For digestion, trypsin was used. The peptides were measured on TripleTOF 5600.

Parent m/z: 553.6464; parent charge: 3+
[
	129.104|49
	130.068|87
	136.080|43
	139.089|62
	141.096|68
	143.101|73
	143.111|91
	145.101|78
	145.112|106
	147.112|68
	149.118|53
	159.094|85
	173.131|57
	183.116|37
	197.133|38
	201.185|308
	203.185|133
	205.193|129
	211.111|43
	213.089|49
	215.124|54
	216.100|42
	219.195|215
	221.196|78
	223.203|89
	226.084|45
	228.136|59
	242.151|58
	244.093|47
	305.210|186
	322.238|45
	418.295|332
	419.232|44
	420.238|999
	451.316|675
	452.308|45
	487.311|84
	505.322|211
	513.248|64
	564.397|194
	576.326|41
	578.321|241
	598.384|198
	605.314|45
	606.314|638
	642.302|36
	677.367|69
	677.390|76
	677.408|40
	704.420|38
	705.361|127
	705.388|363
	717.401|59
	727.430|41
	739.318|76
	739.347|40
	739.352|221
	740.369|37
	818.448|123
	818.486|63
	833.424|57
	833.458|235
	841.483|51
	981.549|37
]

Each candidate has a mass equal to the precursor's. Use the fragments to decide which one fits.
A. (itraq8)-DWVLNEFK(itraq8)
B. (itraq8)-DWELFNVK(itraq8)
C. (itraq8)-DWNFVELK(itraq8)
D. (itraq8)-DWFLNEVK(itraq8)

Option A: (itraq8)-DWVLNEFK(itraq8).

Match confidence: 99%
Annotated peaks:
| m/z | ion |
|---|---|
| 420.238 | b1 |
| 451.316 | y1 |
| 606.314 | b2 |
| 705.388 | b3 |
| 578.321 | a2 |
| 598.384 | y2 |
| 305.210 | whole tag |
| 159.094 | immonium W |
| 677.390 | a3 |
| 818.486 | b4 |
| 228.136 | internal LN |
| 841.483 | y4 |
| 244.093 | internal NE |
| 226.084 | internal NE-H2O |
| 727.430 | y3 |